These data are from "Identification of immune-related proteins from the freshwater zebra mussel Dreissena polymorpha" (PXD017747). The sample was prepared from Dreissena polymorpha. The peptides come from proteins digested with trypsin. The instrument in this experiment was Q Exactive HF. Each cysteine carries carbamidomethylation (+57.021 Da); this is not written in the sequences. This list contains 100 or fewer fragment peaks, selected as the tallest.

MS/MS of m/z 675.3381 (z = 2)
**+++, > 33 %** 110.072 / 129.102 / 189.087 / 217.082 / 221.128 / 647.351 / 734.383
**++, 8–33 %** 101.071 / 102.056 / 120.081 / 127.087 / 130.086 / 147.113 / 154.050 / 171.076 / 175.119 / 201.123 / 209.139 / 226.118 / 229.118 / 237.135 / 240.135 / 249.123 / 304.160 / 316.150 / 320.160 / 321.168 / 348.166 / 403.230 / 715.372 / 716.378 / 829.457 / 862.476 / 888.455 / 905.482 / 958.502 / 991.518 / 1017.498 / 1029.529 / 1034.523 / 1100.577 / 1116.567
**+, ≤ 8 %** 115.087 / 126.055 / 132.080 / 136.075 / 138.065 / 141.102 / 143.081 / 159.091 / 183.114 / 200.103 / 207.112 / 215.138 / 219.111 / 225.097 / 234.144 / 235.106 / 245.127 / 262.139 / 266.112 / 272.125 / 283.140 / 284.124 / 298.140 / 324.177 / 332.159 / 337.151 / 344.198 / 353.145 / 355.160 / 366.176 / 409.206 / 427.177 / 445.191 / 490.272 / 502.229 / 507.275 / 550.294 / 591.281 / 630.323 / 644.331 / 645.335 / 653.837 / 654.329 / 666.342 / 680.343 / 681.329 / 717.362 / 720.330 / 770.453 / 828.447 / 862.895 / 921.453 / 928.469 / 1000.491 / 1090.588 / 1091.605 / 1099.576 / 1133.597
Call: SEVEK(+43.01)SPFVER
ID confidence: 90%
Modifications: carbamylation on K5 | Elemental formula: C58H92N16O21 | Matched intensity: 48% | Protein match: Histidine kinase/HSP90-like ATPase domain-containing protein (DPMN_005153, A0A9D4MS56)
Marked peaks: 102.056 = imm. E, 120.081 = imm. F, 175.119 = y1, 189.087 = a2, 201.123 = int(EV-CO), 217.082 = b2, 229.118 = int(EV), 245.127 = int(PF), 298.140 = b3-H2O, 304.160 = y2, 316.150 = b3, 324.177 = y5²⁺, 332.159 = int(SPF), 344.198 = int(PFV), 403.230 = y3, 445.191 = b4, 550.294 = y4, 630.323 = y5-NH3, 647.351 = y5, 716.378 = y6-H2O, 717.362 = y6-NH3, 734.383 = y6, 888.455 = y7-NH3, 905.482 = y7, 1017.498 = y8-NH3, 1034.523 = y8, 1116.567 = y9-NH3, 1133.597 = y9